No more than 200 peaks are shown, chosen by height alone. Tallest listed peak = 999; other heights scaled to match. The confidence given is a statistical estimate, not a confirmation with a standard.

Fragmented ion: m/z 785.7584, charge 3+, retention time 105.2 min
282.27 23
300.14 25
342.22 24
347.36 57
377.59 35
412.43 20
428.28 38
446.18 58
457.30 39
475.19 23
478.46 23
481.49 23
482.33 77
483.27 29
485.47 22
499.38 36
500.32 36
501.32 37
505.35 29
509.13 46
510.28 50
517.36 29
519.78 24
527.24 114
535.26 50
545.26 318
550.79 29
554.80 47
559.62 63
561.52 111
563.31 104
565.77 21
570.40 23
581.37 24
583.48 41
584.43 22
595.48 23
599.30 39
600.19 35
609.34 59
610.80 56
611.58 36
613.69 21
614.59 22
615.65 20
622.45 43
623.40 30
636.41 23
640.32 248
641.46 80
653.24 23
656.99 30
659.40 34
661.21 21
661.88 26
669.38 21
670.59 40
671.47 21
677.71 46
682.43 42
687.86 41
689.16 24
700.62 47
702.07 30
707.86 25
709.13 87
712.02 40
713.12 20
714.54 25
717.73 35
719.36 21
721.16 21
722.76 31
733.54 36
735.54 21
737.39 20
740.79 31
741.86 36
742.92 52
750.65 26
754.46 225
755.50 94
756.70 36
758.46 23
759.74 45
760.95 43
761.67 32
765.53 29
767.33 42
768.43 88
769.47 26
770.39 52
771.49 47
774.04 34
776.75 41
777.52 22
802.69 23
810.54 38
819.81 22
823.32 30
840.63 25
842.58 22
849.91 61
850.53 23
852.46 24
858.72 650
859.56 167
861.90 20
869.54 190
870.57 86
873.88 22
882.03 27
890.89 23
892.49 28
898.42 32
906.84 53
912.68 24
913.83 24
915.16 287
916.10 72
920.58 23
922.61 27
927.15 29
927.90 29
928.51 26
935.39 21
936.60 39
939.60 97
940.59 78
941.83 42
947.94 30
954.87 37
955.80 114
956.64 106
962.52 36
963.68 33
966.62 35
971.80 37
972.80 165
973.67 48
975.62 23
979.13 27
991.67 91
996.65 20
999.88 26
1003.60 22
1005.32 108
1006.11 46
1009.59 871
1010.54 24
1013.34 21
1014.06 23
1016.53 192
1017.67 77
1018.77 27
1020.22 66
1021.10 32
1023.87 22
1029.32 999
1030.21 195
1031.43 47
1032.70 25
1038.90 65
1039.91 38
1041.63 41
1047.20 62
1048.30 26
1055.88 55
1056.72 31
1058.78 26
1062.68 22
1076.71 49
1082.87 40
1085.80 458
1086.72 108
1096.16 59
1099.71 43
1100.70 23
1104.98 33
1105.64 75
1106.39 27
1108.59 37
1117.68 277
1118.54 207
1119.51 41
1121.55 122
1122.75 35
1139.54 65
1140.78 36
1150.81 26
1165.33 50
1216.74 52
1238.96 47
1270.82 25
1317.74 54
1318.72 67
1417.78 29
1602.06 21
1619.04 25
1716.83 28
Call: (+57.02)-KIIDIPSDVTVTFDGNHVTVK [uncertain]; alternatively K(+57.02)IIDIPSDVTVTFDGNHVTVK [outside chance]
The peaks do not settle the modification site.
Protein: Large ribosomal subunit protein uL6 (rplF, A6QJ77)
Protein positions: 7-27
Explained peaks, taking the likeliest candidate: y3 (347.36) | y5 (583.48) | y7 (754.46) | y8 (869.54) | y9 (1016.53) | y10 (1117.68) | y11 (1216.74) | y12 (1317.74) | y13(2+) (709.13) | y16(2+) (858.72) | y17(2+) (915.16) | y18(2+) (972.80) | y19(2+) (1029.32) | y20(2+) (1085.80) | b3 (412.43) | b4 (527.24) | b5 (640.32) | b8 (939.60) | b17(2+) (955.80) | b18(2+) (1005.32) | b10-18 (1121.55) | b10-18(2+) (561.52) | b5 iso1 (641.46) | y7 iso1 (755.50) | y8 iso1 (870.57) | y9 iso1 (1017.67) | y10 iso1 (1118.54)

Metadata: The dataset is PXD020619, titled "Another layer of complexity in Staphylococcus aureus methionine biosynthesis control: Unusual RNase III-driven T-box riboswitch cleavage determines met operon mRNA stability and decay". The biological source of the sample is Staphylococcus aureus subsp. aureus str. Newman. Experimental condition: strain: Newman; material: cells; medium: chemically defined medium without methionine; treatment: methionine addition after methionine deprivation; dose: 10 mM methionine; time: 60 min after methionine addition; method: Orbitrap Elite, label-free. Peptides were produced with trypsin as the protease. MS2 fragmentation method: CID. Fragments were measured at unit resolution, so match them within 0.5 m/z.